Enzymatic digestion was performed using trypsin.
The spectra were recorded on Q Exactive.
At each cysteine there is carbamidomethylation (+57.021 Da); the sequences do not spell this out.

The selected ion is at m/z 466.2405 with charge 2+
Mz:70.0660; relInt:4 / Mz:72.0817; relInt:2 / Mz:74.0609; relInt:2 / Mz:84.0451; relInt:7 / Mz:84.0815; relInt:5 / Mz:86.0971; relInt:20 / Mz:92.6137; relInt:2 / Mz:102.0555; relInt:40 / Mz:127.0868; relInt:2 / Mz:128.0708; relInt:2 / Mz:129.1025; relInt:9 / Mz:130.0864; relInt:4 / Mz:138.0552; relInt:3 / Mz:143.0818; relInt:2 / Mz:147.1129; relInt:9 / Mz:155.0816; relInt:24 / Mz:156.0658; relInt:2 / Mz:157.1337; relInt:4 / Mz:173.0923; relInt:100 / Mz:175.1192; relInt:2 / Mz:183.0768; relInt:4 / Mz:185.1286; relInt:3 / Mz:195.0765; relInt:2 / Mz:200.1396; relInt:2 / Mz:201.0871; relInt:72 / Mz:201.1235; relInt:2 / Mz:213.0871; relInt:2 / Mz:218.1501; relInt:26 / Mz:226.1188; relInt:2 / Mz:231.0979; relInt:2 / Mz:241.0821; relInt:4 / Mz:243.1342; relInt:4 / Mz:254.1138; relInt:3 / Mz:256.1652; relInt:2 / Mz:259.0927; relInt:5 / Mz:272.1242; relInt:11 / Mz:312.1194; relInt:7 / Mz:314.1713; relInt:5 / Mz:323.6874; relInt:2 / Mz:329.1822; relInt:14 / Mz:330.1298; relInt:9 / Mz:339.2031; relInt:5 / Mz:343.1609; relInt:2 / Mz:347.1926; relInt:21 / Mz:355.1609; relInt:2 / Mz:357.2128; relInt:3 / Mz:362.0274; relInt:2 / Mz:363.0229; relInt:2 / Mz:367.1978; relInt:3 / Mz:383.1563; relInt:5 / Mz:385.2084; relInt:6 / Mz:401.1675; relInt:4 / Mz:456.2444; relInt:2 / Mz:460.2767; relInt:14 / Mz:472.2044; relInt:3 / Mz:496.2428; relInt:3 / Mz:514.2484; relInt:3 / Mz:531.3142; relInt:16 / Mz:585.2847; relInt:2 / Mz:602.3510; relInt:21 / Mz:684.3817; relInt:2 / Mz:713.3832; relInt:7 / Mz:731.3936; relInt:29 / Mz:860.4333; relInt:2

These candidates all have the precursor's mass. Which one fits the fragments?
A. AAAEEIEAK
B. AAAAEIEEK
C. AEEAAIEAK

Chosen: C (AEEAAIEAK). b and y ions that find a matching peak: 9 for A, 3 for B and 13 for C.

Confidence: 0.99
What each peak is: immonium E-H2O = 84.05, immonium K-NH3 = 84.08, immonium L/I = 86.10, immonium E = 102.06, y1-H2O = 129.10, y1-NH3 = 130.09, AA internal = 143.08, y1 = 147.11, AI-CO internal = 157.13, a2 = 173.09, b2-H2O = 183.08, AI internal = 185.13, y2-H2O = 200.14, b2 = 201.09, y2-NH3 = 201.12, y2 = 218.15, EE-CO internal = 231.10, EE-H2O internal = 241.08, IE internal = 243.13, EAA-H2O internal = 254.11, AAI internal = 256.17, EE internal = 259.09, EAA internal = 272.12, b3-H2O = 312.12, AIE internal = 314.17, y3-H2O = 329.18, b3 = 330.13, y3 = 347.19, b4-H2O = 383.16, EAAI internal = 385.21, b4 = 401.17, y4 = 460.28, b5 = 472.20, y5 = 531.31, b6 = 585.28, y6 = 602.35, y7-H2O = 713.38, y7 = 731.39, y8 = 860.43